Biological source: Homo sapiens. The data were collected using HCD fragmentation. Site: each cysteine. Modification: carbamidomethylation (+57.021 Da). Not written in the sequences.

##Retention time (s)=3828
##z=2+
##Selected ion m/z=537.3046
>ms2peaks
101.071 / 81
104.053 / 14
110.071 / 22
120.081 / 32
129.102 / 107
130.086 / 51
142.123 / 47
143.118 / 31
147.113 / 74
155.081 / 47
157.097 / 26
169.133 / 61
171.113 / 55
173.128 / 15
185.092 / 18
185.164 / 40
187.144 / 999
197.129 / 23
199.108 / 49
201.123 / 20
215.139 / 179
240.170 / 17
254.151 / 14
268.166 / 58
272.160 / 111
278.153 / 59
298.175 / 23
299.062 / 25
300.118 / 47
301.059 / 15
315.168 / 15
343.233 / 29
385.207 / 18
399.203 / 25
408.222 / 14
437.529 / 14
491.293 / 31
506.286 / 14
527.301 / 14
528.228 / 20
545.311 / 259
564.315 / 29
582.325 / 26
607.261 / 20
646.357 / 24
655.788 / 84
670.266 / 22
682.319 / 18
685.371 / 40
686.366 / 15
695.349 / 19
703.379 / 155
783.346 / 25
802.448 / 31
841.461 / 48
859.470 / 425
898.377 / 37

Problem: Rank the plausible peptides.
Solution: TIGVGTPGIMK
Confidence: almost certain

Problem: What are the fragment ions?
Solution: y1 = 147.113, y2 = 278.153, y5 = 545.311, y6 = 646.357, y7 = 703.379, y8 = 802.448, y9 = 859.470, b2 = 215.139, b3 = 272.160, y1-H2O = 129.102, y1-NH3 = 130.086, y6-NH3++ = 315.168, y7-H2O = 685.371, y9-H2O = 841.461, b2-H2O = 197.129, b3-H2O = 254.151, a2 = 187.144, internal IG-CO = 143.118, internal PG = 155.081, internal GV = 157.097, internal IG = 171.113, internal TP = 199.108, internal PGI = 268.166, internal PGIM = 399.203, immonium M = 104.053